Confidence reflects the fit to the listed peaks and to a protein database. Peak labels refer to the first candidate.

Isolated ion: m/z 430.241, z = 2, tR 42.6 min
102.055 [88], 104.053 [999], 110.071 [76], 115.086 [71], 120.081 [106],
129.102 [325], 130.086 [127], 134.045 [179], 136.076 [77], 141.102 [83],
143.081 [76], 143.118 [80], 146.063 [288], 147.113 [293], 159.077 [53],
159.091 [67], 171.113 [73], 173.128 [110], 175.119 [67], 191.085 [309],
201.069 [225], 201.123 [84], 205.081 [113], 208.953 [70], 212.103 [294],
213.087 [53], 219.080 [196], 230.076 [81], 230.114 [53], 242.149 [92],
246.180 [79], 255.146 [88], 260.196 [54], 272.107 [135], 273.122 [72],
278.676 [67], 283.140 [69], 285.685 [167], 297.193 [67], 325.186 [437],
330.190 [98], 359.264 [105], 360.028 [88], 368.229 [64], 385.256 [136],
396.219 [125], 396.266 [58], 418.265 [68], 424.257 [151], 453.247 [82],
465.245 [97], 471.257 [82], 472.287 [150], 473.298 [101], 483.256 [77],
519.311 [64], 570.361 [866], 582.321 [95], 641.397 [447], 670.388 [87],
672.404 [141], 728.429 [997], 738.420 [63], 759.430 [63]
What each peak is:
147.11	y1
246.18	y2
359.26	y3
570.36	y5
285.69	y5 2+
641.40	y6
728.43	y7
219.08	b2
129.10	y1-H2O
130.09	y1-NH3
201.07	b2-H2O
272.11	b3-H2O
191.09	a2
159.08	int SA
212.10	int PN
283.14	int APN
325.19	int PNL
424.26	int PNLV
104.05	immonium M
Match: MSAPNLVK, almost certain, 99%
Organism: Blautia producta
Order not shown by the fragments: P4-N5

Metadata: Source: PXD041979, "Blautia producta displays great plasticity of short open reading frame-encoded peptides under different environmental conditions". Organism(s): Blautia producta ATCC 27340 = DSM 2950. These conditions combined YCFA or BHI medium, different pH values and supplements (yeast extract, short-chain fatty acids or LPS). Full proteomes and low-molecular-weight fractions (after acidic or basic depletion of large proteins) were analysed by bottom-up proteomics, and two conditions were also analysed by top-down proteomics. Sample details: strain: DSM 2950; genome: CP039126; material: cells; time: exponential phase; medium: YCFA; extract: low-molecular-weight fraction, basic depletion (ACN/TEAB). Peptides were generated by digestion with trypsin. Ions fragmented via HCD.